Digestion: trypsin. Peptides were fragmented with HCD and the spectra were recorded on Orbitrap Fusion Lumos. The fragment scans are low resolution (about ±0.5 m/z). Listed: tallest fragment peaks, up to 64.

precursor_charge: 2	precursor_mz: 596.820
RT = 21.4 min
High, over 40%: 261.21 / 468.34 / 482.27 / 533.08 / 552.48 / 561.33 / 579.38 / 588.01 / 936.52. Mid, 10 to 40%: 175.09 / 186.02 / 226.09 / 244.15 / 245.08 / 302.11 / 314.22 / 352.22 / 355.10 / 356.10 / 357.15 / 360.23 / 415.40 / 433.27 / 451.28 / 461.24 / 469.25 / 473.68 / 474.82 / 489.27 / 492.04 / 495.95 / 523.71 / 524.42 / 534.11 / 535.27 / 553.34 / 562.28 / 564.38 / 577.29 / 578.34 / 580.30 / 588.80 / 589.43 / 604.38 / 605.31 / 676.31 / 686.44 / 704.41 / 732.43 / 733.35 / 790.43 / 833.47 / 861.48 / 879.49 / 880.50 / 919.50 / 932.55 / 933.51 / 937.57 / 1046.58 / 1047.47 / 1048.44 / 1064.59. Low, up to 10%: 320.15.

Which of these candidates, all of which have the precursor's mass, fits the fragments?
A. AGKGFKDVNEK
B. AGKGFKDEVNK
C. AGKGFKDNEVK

It's B: AGKGFKDEVNK.

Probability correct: 0.99
Identified fragments: 244.15: y2-NH3 | 261.21: y2 | 314.22: b4 | 360.23: y3 | 433.27: a5 | 461.24: b5 | 489.27: y4 | 533.08: y9²⁺ | 561.33: y10²⁺ | 588.01: prec-H2O²⁺ | 589.43: b6 | 604.38: y5 | 686.44: b7-H2O | 704.41: b7 | 732.43: y6 | 833.47: b8 | 861.48: y7-H2O | 879.49: y7 | 880.50: y7 13C | 919.50: y8-NH3 | 932.55: b9 | 933.51: b9 13C | 936.52: y8 | 937.57: y8 13C | 1046.58: b10 | 1064.59: y9